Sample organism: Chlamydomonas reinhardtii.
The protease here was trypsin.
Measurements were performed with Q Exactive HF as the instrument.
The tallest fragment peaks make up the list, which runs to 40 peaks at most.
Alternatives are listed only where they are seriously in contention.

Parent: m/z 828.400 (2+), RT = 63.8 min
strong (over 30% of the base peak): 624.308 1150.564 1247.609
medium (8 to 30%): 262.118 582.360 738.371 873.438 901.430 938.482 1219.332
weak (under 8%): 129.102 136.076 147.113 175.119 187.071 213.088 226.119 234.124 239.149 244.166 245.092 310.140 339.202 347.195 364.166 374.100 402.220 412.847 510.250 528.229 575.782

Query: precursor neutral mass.
The neutral mass is 1654.785 Da, from (m/z − 1.00728) × 2.

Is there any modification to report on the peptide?
None.

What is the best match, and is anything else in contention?
1) FNFPPDSVELYAEK	high, 99%

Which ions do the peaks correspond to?
129.102 y1-H2O, 136.076 imm(Y), 147.113 y1, 213.088 internal PD, 234.124 a2, 245.092 b2-NH3, 262.118 b2, 310.140 internal PPD, 347.195 y3, 510.250 y4, 528.229 internal PDSVE, 575.782 y10^2+, 624.308 y11^2+, 938.482 y8, 1150.564 y10, 1247.609 y11